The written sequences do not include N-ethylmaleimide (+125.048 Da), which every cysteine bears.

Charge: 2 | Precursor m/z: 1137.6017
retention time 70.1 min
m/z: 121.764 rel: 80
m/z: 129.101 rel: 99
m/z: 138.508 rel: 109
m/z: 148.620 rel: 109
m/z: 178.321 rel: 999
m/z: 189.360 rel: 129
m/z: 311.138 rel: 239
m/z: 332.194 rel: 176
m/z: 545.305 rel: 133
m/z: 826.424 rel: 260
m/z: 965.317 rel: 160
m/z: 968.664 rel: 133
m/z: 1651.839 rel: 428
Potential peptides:
1) YFLAKPPIGEEVQVEIEQGK - 0.60
2) none of these - 0.40
Observed mass: 2273.189 Da
Peaks accounted for: 129.101 [y1-H2O], 311.138 [b2], 332.194 [y3], 826.424 [y15^2+], 1651.839 [y15]

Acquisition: The study's record names Yarrowia lipolytica and Rhodotorula toruloides. Recorded for this sample: strain: IFO0880; material: cells; method: label-free data-dependent acquisition, Orbitrap Fusion Lumos. Protease: trypsin. Frag. method: HCD.